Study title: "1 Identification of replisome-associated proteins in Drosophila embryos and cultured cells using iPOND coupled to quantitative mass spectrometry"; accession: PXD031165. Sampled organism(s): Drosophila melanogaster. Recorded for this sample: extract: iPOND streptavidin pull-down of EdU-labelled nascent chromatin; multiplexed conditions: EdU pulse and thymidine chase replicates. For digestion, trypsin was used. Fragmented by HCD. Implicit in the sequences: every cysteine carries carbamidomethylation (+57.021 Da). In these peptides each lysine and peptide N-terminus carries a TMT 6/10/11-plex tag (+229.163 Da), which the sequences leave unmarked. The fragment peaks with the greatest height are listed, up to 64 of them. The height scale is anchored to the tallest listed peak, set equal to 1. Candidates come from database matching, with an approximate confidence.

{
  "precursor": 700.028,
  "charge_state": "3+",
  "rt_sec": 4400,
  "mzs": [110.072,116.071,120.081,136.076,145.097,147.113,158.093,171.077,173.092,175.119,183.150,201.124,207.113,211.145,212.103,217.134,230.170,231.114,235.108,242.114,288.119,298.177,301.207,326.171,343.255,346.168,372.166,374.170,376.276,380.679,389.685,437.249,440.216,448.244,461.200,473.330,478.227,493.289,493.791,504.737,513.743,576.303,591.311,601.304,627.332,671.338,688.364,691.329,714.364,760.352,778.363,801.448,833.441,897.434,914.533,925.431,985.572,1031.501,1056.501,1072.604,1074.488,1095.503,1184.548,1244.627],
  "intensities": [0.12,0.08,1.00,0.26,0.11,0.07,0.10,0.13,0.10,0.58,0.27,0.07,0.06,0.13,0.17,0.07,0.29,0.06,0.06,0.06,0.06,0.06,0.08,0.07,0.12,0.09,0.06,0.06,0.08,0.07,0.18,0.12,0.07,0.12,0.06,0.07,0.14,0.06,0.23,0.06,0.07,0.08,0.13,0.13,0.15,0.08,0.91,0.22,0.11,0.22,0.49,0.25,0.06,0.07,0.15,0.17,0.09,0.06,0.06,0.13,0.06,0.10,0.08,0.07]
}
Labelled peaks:
- y1, 175.12
- y4, 478.23
- y5, 591.31
- y6, 688.36
- y7, 801.45
- y8, 914.53
- y9, 985.57
- y9(2+), 493.29
- y10, 1072.60
- b1, 301.21
- b2, 448.24
- b3, 576.30
- b4, 691.33
- b5, 778.36
- b6, 925.43
- b9, 1184.55
- y1-17, 158.09
- y3-17, 374.17
- y4-17, 461.20
- y6-17, 671.34
- b4-64, 627.33
- b5-64, 714.36
- b5-18, 760.35
- b8-18, 1095.50
- a6, 897.43
- int. IP-28, 183.15
- int. LS, 201.12
- int. SF-28, 207.11
- int. IP, 211.15
- int. SF, 235.11
- int. PLS, 298.18
- immonium F, 120.08
- tag ion, 230.17
Sequence: AM[Oxidation]QDSFTSAIIPLSTDR
How sure: 0.99
Lower-ranked matches: none in contention
Modifications: oxidation on M2; Elemental formula: C87[13C]4H149N22[15N]O31S; Theoretical neutral mass: 2097.0615 Da; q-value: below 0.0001; Protein's organism: Drosophila melanogaster; Observed mass: 2097.062 Da